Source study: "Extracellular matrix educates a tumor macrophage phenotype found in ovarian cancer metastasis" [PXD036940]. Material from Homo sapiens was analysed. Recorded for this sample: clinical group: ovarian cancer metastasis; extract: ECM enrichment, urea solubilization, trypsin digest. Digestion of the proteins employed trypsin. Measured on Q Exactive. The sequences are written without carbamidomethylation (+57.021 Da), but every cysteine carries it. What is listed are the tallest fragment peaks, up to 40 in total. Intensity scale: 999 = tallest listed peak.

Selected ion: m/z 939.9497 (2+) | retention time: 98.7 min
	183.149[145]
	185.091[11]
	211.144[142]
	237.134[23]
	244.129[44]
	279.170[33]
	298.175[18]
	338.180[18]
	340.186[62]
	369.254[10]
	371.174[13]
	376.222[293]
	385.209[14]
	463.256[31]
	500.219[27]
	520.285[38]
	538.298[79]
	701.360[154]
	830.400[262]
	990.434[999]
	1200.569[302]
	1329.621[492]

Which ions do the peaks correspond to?
279.170,y2 +LF
376.222,y3 +P
463.256,y4 +S
237.134,b2 +VH
338.180,b3 +T
538.298,b5 +SL
701.360,b6 +Y
830.400,b7 +E
990.434,b8 +C
1200.569,b10 +PI
1329.621,b11 +E
520.285,b5-H2O
183.149,int(PI-CO)
185.091,int(SP)
211.144,int(PI)
298.175,int(SPL)
340.186,int(PIE)
371.174,int(CPI)
385.209,int(SSPL)
500.219,int(ECPI)

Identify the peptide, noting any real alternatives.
{"VHTSLYECPIESSPLF": 0.99}

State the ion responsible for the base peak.
The ion b8 accounts for m/z 990.434: the first 8 residues (VHTSLYEC), charge 1+.

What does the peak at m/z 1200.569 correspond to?
Peak m/z 1200.569 -> b10: the first 10 residues (VHTSLYECPI), charge 1+.

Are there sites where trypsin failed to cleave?
None were missed.